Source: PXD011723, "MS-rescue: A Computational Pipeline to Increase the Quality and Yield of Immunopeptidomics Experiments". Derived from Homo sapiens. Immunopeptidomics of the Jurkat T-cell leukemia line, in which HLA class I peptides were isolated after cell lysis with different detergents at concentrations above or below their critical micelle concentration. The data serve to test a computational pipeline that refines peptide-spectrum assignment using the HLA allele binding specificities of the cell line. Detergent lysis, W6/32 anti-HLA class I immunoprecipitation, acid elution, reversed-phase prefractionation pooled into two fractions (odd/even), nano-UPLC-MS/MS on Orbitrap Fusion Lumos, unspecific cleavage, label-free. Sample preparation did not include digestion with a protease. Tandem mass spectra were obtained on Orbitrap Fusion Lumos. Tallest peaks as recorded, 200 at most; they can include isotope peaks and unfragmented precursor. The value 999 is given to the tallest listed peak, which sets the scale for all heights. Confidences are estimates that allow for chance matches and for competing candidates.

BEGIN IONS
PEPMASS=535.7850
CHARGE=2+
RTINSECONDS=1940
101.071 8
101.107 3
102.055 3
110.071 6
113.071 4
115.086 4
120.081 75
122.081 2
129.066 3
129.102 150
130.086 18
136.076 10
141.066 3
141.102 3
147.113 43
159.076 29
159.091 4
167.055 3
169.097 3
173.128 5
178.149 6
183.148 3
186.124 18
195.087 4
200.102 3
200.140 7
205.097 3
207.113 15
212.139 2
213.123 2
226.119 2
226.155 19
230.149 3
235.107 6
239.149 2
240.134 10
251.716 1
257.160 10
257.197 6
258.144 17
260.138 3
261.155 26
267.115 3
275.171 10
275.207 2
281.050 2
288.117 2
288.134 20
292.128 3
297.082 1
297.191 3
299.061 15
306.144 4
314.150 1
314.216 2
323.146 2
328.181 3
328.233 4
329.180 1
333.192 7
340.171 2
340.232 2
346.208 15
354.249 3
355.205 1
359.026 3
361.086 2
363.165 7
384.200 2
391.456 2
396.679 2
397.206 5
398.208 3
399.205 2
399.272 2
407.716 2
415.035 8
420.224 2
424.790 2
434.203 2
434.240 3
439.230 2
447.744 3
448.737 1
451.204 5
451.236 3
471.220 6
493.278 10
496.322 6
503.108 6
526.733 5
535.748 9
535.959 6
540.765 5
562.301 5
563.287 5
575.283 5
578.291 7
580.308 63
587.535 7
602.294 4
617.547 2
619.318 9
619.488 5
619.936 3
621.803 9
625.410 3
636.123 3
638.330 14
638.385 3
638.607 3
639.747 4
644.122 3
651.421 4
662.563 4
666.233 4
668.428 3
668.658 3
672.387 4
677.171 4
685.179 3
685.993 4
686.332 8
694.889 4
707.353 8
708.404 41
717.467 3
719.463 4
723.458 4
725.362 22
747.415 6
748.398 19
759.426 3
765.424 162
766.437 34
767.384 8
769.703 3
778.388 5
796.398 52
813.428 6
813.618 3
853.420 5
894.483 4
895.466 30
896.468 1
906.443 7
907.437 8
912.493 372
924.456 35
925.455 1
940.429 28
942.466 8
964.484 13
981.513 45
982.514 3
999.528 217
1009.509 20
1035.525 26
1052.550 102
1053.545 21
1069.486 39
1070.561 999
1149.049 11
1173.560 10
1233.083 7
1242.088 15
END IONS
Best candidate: ASFGKSFAQK
Confidence: near certain
Alternatives: none close
Chemical formula: C49H75N13O14
Calculated monoisotopic mass: 1069.5556 Da
Bond coverage: 9 of 9
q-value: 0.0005
Protein's organism: Homo sapiens
Neutral mass: 1069.555 Da
Order not fixed by the main ion series: none
Fragment ions:
- 101.071: Imm-Q
- 101.107: Imm-K
- 120.081: Imm-F
- 129.102: y1-H2O
- 130.086: y1-NH3
- 141.066: b2-H2O
- 147.113: y1
- 159.076: b2
- 186.124: int. GK
- 200.102: int. AQ
- 205.097: int. FG
- 207.113: int. SF-CO
- 235.107: int. SF
- 257.160: y2-H2O
- 258.144: y2-NH3
- 275.171: y2
- 288.134: b3-H2O
- 292.128: int. SFG
- 306.144: b3
- 329.180: y3-NH3
- 333.192: int. FGK
- 346.208: y3
- 363.165: b4
- 420.224: int. SFGK
- 434.203: int. SFAQ
- 434.240: int. KSFA
- 447.744: y8-H2O(2+)
- 493.278: y4
- 562.301: y5-H2O
- 563.287: y5-NH3
- 578.291: b6
- 580.308: y5
- 707.353: b7-H2O
- 708.404: y6
- 725.362: b7
- 747.415: y7-H2O
- 748.398: y7-NH3
- 765.424: y7
- 778.388: b8-H2O
- 796.398: b8
- 894.483: y8-H2O
- 895.466: y8-NH3
- 896.468: y8-NH3 M+1
- 906.443: b9-H2O
- 907.437: b9-NH3
- 912.493: y8
- 924.456: b9
- 925.455: b9 M+1
- 981.513: y9-H2O
- 982.514: y9-H2O M+1
- 999.528: y9
- 1070.561: precursor